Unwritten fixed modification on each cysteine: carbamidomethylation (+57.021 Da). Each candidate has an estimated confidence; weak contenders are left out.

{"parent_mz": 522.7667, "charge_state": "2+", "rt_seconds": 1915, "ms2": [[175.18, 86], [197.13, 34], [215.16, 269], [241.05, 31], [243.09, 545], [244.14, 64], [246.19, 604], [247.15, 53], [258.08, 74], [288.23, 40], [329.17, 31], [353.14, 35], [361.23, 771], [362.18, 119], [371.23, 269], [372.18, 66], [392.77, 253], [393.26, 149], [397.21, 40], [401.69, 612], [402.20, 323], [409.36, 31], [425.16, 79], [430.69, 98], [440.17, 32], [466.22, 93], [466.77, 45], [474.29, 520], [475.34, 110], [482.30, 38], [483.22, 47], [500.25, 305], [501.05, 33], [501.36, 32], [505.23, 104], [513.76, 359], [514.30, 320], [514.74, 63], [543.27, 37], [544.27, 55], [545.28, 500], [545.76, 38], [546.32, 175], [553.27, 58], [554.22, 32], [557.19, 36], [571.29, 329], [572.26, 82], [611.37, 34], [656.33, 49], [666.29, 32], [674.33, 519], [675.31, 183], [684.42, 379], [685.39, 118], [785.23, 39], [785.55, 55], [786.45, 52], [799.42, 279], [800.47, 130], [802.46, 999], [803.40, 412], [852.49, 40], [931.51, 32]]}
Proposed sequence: LEQEAIDAR
Confidence: 99%
Also possible: nothing close
Formula: C43H73N13O17 | Calculated monoisotopic mass: 1043.5247 Da | Error: -5.6 ppm | Cleavages seen: 8 of 8
Fragment matches: y1 = 175.18; y2 = 246.19; y3 = 361.23; y4 = 474.29; y5 = 545.28; y6 = 674.33; y7 = 802.46; y7^2+ = 401.69; y8 = 931.51; y8^2+ = 466.22; b2 = 243.09; b3 = 371.23; b4 = 500.25; b5 = 571.29; b6 = 684.42; b7 = 799.42; y7-H2O^2+ = 392.77; b3-H2O = 353.14; b4-H2O = 482.30; b4-NH3 = 483.22; b5-H2O = 553.27; b6-H2O = 666.29; b8-H2O = 852.49; a2 = 215.16; a5 = 543.27; parent-H2O^2+ = 513.76; y3 isotope = 362.18; b3 isotope = 372.18; y4 isotope = 475.34; b5 isotope = 572.26; y6 isotope = 675.31; b6 isotope = 685.39; b7 isotope = 800.47; y7 isotope = 803.40

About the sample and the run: Source organism: Prymnesium parvum. Recorded for this sample: strain: 12B1; material: lyophilized cell pellet; extract: tryptic peptides (urea/SDS lysate). Digestion of the proteins employed trypsin. Data were collected with CID fragmentation on Orbitrap Fusion. Fragment m/z values are accurate only to about 0.5.